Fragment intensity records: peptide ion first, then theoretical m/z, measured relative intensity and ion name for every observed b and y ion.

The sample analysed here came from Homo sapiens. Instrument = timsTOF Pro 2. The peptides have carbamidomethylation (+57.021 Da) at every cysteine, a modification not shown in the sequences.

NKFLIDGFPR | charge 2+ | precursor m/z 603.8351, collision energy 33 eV
390.2136 / 236 b3
419.2401 / 104 y3
476.2616 / 1000 y4
503.2976 / 94 b4
591.2885 / 651 y5
616.3817 / 264 b5
704.3726 / 104 y6
731.4086 / 358 b6
817.4567 / 557 y7
935.4985 / 462 b8
964.5251 / 538 y8

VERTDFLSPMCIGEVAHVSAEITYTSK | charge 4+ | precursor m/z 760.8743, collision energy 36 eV
335.1925 / 73 y3
374.6848 / 173 b6^2+
385.2194 / 407 b3
474.7429 / 180 b8^2+
498.2558 / 213 y4
523.2693 / 1000 b9^2+
588.7896 / 260 b10^2+
599.3035 / 253 y5
601.2940 / 193 b5
618.3170 / 480 y11^2+
703.3698 / 567 y13^2+
712.3876 / 267 y6
748.3624 / 353 b6
796.4017 / 153 y15^2+
841.4302 / 333 y7
852.9438 / 527 y16^2+
861.4465 / 347 b7
932.9591 / 640 y17^2+
948.4785 / 387 b8
998.4794 / 220 y18^2+
999.4993 / 407 y9
1047.0057 / 267 y19^2+
1090.5217 / 73 y20^2+
1098.5677 / 193 y10
1176.5718 / 293 b10
1235.6266 / 67 y11
1306.6638 / 73 y12
1336.6024 / 80 b11
1591.7963 / 73 y15

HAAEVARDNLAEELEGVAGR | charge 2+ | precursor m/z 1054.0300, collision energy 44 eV
459.2674 / 913 y5
701.3940 / 652 y7
735.3896 / 435 b7
1277.6233 / 913 b12
1648.7925 / 1000 b15

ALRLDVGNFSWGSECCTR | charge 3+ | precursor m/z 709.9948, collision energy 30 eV
276.1666 / 329 y2
285.1739 / 353 b5^2+
298.6176 / 82 y4^2+
363.1389 / 271 y5^2+
406.6549 / 394 y6^2+
420.2403 / 1000 b8^2+
435.1656 / 229 y7^2+
436.1973 / 394 y3
454.3136 / 335 b4
493.7745 / 865 b9^2+
528.2053 / 818 y8^2+
537.2905 / 665 b10^2+
569.3406 / 765 b5
571.7213 / 59 y9^2+
596.2279 / 670 y4
630.3302 / 71 b11^2+
645.2555 / 294 y10^2+
658.8409 / 300 b12^2+
668.4090 / 565 b6
702.3569 / 553 b13^2+
725.2705 / 394 y5
725.4305 / 288 b7
812.3026 / 583 y6
839.4734 / 917 b8
869.3240 / 841 y7
986.5418 / 506 b9
1055.4033 / 535 y8
1073.5739 / 747 b10
1142.4353 / 282 y9
1259.6531 / 59 b11
1289.5038 / 141 y10
1316.6746 / 177 b12
1532.7493 / 59 b14